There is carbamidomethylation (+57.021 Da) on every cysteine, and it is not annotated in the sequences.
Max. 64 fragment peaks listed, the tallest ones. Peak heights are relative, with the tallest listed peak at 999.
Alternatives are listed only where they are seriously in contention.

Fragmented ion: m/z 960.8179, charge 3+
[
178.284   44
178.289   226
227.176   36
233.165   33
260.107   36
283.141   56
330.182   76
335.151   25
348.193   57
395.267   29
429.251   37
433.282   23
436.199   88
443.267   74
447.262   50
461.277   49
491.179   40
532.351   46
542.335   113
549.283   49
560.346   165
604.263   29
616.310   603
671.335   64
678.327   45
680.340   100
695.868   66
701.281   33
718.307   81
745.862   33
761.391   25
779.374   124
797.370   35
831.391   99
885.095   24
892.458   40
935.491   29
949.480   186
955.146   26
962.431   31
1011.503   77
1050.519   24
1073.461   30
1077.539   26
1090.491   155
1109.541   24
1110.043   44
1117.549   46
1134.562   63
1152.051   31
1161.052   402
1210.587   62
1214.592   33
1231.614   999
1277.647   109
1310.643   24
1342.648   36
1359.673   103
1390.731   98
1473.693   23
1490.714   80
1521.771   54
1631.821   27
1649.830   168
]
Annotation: 335.151 = y2 +CR | 436.199 = y3 +T | 549.283 = y4 +I | 678.327 = y5 +E | 779.374 = y6 +T | 892.458 = y7 +L | 949.480 = y8 +G | 1077.539 = y9 +Q | 1134.562 = y10 +G | 1231.614 = y11 +P | 616.310 = y11^2 | 1359.673 = y12 +Q | 680.340 = y12^2 | 1490.714 = y13 +M | 745.862 = y13^2 | 1161.052 = y20^2 | 1210.587 = y21^2 +V | 1310.643 = y23^2 +SI | 348.193 = b3 +LFS | 461.277 = b4 +I | 560.346 = b5 +V | 935.491 = b8 +PDY | 1050.519 = b9 +D | 1277.647 = b11 +LN | 1390.731 = b12 +I | 1521.771 = b13 +M | 1649.830 = b14 +Q | 1214.592 = y11-NH3 | 1342.648 = y12-NH3 | 671.335 = y12-H2O^2 | 1473.693 = y13-NH3 | 1152.051 = y20-H2O^2 | 330.182 = b3-H2O | 443.267 = b4-H2O | 542.335 = b5-H2O | 1631.821 = b14-H2O | 233.165 = a2 | 433.282 = a4 | 532.351 = a5 | 955.146 = prec-NH3^3 | 260.107 = int(MQ) | 283.141 = int(QPG) | 447.262 = int(FSIV) | 491.179 = int(PDYD) | 604.263 = int(PDYDL) | 718.307 = int(PDYDLN)
Best match: LFSIVPDYDLNIMQPGQGLTEITCR 0.99
Modifications: only the fixed ones | Molecular formula: C127H202N32O40S2 | Theoretical neutral mass: 2879.4198 Da | Error: +4.2 ppm | Share of listed intensity explained: 82% | Bonds covered: 19 of 24 | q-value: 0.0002 | Protein: UDP-N-acetylglucosamine 2-epimerase (wecB, Q8XAR8) | Organism: Escherichia coli | Measured neutral mass: 2879.432 Da | Order not shown by the fragments: L1-F2, P6-Y8, L10-N11, C24-R25

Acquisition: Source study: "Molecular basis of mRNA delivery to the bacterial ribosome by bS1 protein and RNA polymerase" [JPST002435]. This one is from Escherichia coli. Conditions of this sample: fraction: peptide SEC fraction 7. Peptides were produced with trypsin as the protease. Mass spectrometer: Orbitrap Fusion Lumos. Fragmentation method: HCD.